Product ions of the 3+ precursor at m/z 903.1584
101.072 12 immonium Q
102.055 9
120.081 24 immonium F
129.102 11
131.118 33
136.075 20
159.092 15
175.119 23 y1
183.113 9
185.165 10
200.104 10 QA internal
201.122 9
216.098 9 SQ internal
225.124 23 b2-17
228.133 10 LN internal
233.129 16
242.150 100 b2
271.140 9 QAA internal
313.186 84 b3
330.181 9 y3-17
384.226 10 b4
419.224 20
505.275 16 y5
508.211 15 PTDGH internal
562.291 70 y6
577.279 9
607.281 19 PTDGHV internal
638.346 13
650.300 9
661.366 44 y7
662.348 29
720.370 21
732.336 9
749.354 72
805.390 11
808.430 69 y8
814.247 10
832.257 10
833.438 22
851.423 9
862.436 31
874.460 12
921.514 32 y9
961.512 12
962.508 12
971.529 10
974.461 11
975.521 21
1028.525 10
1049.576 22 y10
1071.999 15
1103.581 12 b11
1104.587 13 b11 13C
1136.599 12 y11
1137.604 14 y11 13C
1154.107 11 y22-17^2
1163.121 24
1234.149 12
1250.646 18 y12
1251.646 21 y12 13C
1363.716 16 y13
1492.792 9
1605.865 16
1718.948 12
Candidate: IQAAPTDGHVLLQLNSQLFVGGTATR
Confidence in the match: 99%
Molecular formula: C119H195N35O37
Calculated monoisotopic mass: 2706.4453 Da
Matched intensity: 56%
Precursor neutral mass: 2706.453 Da
Order not fixed by the main ion series: I1-Q2, P5-L11, L12-Q13, G22-T25

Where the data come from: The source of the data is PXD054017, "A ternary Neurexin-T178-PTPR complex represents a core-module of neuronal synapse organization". Species in the dataset: Mus musculus and Rattus norvegicus. The proteins were cleaved with trypsin.